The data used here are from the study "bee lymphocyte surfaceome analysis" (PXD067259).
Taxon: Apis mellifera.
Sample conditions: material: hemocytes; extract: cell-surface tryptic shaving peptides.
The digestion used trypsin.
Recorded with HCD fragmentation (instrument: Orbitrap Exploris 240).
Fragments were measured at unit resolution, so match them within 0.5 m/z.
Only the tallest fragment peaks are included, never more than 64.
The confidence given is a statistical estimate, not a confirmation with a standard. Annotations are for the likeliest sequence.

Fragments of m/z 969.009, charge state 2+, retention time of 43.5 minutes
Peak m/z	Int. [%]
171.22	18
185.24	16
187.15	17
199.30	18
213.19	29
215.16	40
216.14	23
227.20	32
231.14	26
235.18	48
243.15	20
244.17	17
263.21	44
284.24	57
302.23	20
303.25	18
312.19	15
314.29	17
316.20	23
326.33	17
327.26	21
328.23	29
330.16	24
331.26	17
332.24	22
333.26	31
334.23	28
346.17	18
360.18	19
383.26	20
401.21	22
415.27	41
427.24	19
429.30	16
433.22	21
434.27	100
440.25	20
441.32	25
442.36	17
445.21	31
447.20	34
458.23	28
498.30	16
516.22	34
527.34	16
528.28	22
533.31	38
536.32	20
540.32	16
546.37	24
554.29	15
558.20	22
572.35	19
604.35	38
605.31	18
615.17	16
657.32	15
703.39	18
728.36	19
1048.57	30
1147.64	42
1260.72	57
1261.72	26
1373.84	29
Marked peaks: 235.18: a2; 263.21: b2; 316.20: y3-NH3; 332.24: b3-H2O; 333.26: y3; 433.22: b4-H2O; 434.27: y4; 533.31: y5; 536.32: a5; 546.37: b5-H2O; 604.35: y6; 605.31: y6 isotope; 703.39: y7; 1048.57: y10; 1147.64: y11; 1260.72: y12; 1261.72: y12 isotope; 1373.84: y13
Peptide matches:
- VYSTLILVDDDVAVTGEK, 99%
Mods: none; Matched intensity: 38%; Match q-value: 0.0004; Protein's organism: Apis mellifera; Precursor neutral mass: 1936.003 Da; Termini: one end was not made by the enzyme; Stretches of unproven order: V1-Y2, S3-L5, G16-K18